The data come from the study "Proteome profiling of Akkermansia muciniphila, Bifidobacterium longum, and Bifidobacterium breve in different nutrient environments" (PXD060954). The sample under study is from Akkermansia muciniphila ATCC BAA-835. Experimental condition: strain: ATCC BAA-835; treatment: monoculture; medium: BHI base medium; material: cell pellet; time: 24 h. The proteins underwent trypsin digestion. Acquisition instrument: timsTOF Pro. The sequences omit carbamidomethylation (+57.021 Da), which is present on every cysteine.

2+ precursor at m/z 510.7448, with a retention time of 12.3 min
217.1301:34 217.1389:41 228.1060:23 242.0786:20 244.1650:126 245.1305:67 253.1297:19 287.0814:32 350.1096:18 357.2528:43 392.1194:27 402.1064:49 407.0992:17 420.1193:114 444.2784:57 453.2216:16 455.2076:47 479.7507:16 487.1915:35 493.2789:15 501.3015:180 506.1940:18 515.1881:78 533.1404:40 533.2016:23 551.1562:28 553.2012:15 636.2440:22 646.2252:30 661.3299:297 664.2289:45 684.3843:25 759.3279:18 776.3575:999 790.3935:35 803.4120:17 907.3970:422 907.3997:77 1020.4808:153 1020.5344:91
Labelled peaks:
y2 +PK 244.1650
y3 +L 357.2528
y4 +S 444.2784
y5 +G 501.3015
y6 +C 661.3299
y7 +D 776.3575
y8 +M 907.3997
b2 +LM 245.1305
b6-H2O 646.2252
a2 217.1389
parent 1020.4808
int(DCGS) 420.1193
Peptide matches:
  LMDCGSLPK | 99%
Modified residues: only the fixed ones; Intensity explained: 64%; Backbone bonds with an ion: 7 of 8; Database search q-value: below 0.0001; Protein's organism: Akkermansia muciniphila